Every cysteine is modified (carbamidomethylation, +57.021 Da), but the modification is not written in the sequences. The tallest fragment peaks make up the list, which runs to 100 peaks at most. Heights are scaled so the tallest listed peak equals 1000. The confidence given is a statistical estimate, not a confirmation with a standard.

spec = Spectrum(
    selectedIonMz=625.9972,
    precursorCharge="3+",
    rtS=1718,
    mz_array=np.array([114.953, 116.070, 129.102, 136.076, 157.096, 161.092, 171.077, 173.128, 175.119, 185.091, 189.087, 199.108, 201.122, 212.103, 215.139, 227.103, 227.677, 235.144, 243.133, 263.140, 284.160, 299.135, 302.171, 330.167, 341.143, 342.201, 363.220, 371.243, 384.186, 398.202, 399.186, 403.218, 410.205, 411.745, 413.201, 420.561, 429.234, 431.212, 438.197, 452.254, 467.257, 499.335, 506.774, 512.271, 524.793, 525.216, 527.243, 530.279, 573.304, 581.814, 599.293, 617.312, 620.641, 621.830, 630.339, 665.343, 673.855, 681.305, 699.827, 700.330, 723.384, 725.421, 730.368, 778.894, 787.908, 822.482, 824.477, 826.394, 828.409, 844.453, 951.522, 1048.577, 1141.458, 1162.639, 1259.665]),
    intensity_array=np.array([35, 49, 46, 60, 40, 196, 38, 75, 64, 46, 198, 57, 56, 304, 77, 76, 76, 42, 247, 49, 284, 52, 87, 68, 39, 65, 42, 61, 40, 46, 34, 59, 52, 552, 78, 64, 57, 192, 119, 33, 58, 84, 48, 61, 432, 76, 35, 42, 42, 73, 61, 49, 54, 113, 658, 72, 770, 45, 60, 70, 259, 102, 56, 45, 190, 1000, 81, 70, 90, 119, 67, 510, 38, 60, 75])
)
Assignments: int. SP-CO = 157.096 | a2 = 161.092 | b2-H2O = 171.077 | int. SL-CO = 173.128 | y1 = 175.119 | int. SP = 185.091 | b2 = 189.087 | int. PE-CO = 199.108 | int. SL = 201.122 | int. PN = 212.103 | int. LE-CO = 215.139 | int. PE = 227.103 | int. LE = 243.133 | b3-H2O = 284.160 | int. SPN = 299.135 | b3 = 302.171 | int. SLE = 330.167 | int. NPE = 341.143 | int. LEV = 342.201 | y6^2 = 363.220 | y3 = 371.243 | int. VSPN = 398.202 | a4 = 403.218 | y7^2 = 411.745 | b4-H2O = 413.201 | int. SLEV = 429.234 | b4 = 431.212 | int. PNPE = 438.197 | y8-H2O^2 = 467.257 | y4 = 499.335 | b5-H2O = 512.271 | y9^2 = 524.793 | b5 = 530.279 | y10-NH3^2 = 573.304 | y10^2 = 581.814 | b6 = 617.312 | y11-NH3^2 = 621.830 | y11^2 = 630.339 | y12-NH3^2 = 665.343 | y12^2 = 673.855 | y13^2 = 723.384 | y14^2 = 787.908 | y7 = 822.482 | b8 = 828.409 | y15^2 = 844.453 | y8 = 951.522 | y9 = 1048.577 | y11 = 1259.665
ID: TSLEVSPNPEPPEKPVR
Confidence in the match: almost certain
PTMs: none; Theoretical neutral mass: 1874.9738 Da; Precursor mass error: -2.1 ppm; Explained intensity: 84%; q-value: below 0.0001; Organism: Homo sapiens

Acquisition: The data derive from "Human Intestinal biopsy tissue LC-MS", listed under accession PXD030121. organism=Homo sapiens. The sample: material: colon biopsy tissue; clinical group: severe ulcerative colitis; treatment: none (no infliximab history). Digestion enzyme: trypsin. Which instrument and fragmentation? Orbitrap Exploris 480 and HCD.